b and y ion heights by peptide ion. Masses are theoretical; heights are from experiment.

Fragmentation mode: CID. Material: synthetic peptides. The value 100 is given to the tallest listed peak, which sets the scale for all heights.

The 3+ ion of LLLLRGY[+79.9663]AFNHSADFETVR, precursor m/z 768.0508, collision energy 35
227.175(2) [b2]
252.642(2) [y4(2+)]
274.187(3) [y2]
340.259(4) [b3]
375.235(18) [y3]
383.690(1) [y6(2+)]
455.252(2) [b7(2+)]
462.725(1) [y8(2+)]
504.278(8) [y4]
531.254(33) [y9(2+)]
588.276(8) [y10(2+)]
609.445(14) [b5]
621.326(5) [b10(2+)]
651.346(85) [y5]
661.810(5) [y11(2+)]
666.466(5) [b6]
689.855(36) [b11(2+)]
697.328(4) [y12(2+)]
733.371(44) [b12(2+)]
818.843(21) [y13(2+)]
826.403(33) [b14(2+)]
837.410(70) [y7]
847.354(6) [y14(2+)]
899.937(4) [b15(2+)]
909.496(8) [b7]
924.442(100) [y8]
925.404(45) [y15(2+)]
964.459(13) [b16(2+)]
980.533(14) [b8]
981.947(9) [y16(2+)]
1014.983(3) [b17(2+)]
1038.489(15) [y17(2+)]
1061.501(11) [y9]
1064.517(4) [b18(2+)]
1095.031(2) [y18(2+)]
1127.601(21) [b9]
1175.544(3) [y10]
1241.644(39) [b10]

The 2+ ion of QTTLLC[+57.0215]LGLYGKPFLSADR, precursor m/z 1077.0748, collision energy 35
331.161(1) [b3]
361.183(1) [y3]
444.245(2) [b4]
448.215(8) [y4]
557.329(4) [b5]
561.299(4) [y5]
708.367(3) [y6]
717.360(2) [b6]
718.898(3) [y13(2+)]
723.395(2) [b13(2+)]
796.929(2) [b14(2+)]
798.914(14) [y14(2+)]
805.420(100) [y7]
830.444(2) [b7]
853.471(2) [b15(2+)]
855.456(10) [y15(2+)]
887.466(3) [b8]
911.998(4) [y16(2+)]
933.515(13) [y8]
962.522(15) [y17(2+)]
990.537(63) [y9]
1000.550(6) [b9]
1013.046(6) [y18(2+)]
1153.600(51) [y10]
1163.613(6) [b10]
1220.634(3) [b11]
1266.684(14) [y11]
1323.706(58) [y12]
1348.729(6) [b12]
1436.790(23) [y13]
1592.850(1) [b14]
1596.820(26) [y14]
1705.935(2) [b15]
1709.904(7) [y15]
1822.988(2) [y16]
1979.031(6) [b18]

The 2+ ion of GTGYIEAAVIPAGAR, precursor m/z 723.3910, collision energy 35
303.178(2) [y3]
374.215(2) [y4]
379.161(3) [b4]
413.251(3) [y9(2+)]
471.267(100) [y5]
492.245(6) [b5]
534.314(2) [y11(2+)]
584.352(70) [y6]
615.846(3) [y12(2+)]
621.288(7) [b6]
644.356(2) [y13(2+)]
683.420(44) [y7]
692.325(17) [b7]
694.880(12) [y14(2+)]
754.457(29) [y8]
763.362(15) [b8]
825.494(21) [y9]
862.430(38) [b9]
954.537(29) [y10]
975.515(58) [b10]
1067.621(11) [y11]
1072.567(2) [b11]
1143.604(2) [b12]
1230.684(4) [y12]
1271.663(2) [b14]

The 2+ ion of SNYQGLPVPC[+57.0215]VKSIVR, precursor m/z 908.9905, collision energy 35
365.146(2) [b3]
474.303(4) [y4]
479.779(3) [y8(2+)]
550.226(2) [b5]
577.839(3) [y10(2+)]
602.398(4) [y5]
634.381(2) [y11(2+)]
663.310(9) [b6]
701.467(2) [y6]
726.921(4) [y13(2+)]
808.453(8) [y14(2+)]
859.431(4) [b8]
861.497(2) [y7]
865.475(4) [y15(2+)]
958.550(46) [y8]
1057.619(2) [y9]
1154.671(100) [y10]
1267.755(4) [y11]
1324.777(11) [y12]
1642.862(2) [b15]

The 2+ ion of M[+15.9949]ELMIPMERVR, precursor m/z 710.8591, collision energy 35
274.187(9) [y2]
277.085(9) [b2]
345.689(3) [y5(2+)]
390.169(18) [b3]
394.216(12) [y6(2+)]
430.288(30) [y3]
450.758(15) [y7(2+)]
516.278(15) [y8(2+)]
521.210(30) [b4]
559.331(12) [y4]
572.820(100) [y9(2+)]
574.269(18) [b9(2+)]
623.803(18) [b10(2+)]
634.294(18) [b5]
637.341(55) [y10(2+)]
690.372(15) [y5]
731.347(6) [b6]
787.424(55) [y6]
900.508(12) [y7]
991.430(24) [b8]
1031.549(12) [y8]
1246.599(21) [b10]
1273.676(15) [y10]

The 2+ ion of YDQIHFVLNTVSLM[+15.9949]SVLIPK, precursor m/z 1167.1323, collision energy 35
357.250(4) [y3]
470.334(7) [y4]
520.240(9) [b4]
569.402(3) [y5]
602.354(3) [y11(2+)]
656.434(11) [y6]
657.299(16) [b5]
709.359(5) [b12(2+)]
715.918(2) [y13(2+)]
765.452(4) [y14(2+)]
803.470(17) [y7]
804.367(59) [b6]
839.419(8) [b14(2+)]
882.935(9) [b15(2+)]
903.436(95) [b7]
907.516(29) [y16(2+)]
916.554(11) [y8]
932.469(10) [b16(2+)]
964.058(6) [y17(2+)]
989.011(13) [b17(2+)]
1003.586(65) [y9]
1016.520(55) [b8]
1028.087(33) [y18(2+)]
1045.553(28) [b18(2+)]
1085.601(7) [y19(2+)]
1094.080(7) [b19(2+)]
1102.654(36) [y10]
1130.563(38) [b9]
1203.702(23) [y11]
1231.611(21) [b10]
1317.745(66) [y12]
1330.679(38) [b11]
1417.711(6) [b12]
1430.829(100) [y13]
1529.897(85) [y14]
1530.795(18) [b13]
1676.966(69) [y15]
1677.830(13) [b14]
1764.863(7) [b15]
1814.024(24) [y16]
1863.931(15) [b16]
1977.015(24) [b17]

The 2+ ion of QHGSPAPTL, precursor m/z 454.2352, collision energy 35
233.150(3) [y2]
266.125(1) [b2]
330.202(100) [y3]
338.164(16) [b7(2+)]
388.688(51) [b8(2+)]
410.178(7) [b4]
498.292(9) [y5]
578.268(90) [b6]
675.321(1) [b7]
776.369(10) [b8]

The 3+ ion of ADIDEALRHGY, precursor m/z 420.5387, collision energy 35
187.071(8) [b2]
358.696(4) [y6(2+)]
423.217(2) [y7(2+)]
480.730(19) [y8(2+)]
537.272(100) [y9(2+)]
539.767(2) [b10(2+)]
594.786(25) [y10(2+)]

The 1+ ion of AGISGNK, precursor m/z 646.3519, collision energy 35
242.150(6) [b3]
261.156(29) [y2]
318.177(34) [y3]
329.182(15) [b4]
386.203(12) [b5]
405.209(100) [y4]
500.246(35) [b6]
518.293(61) [y5]
575.315(14) [y6]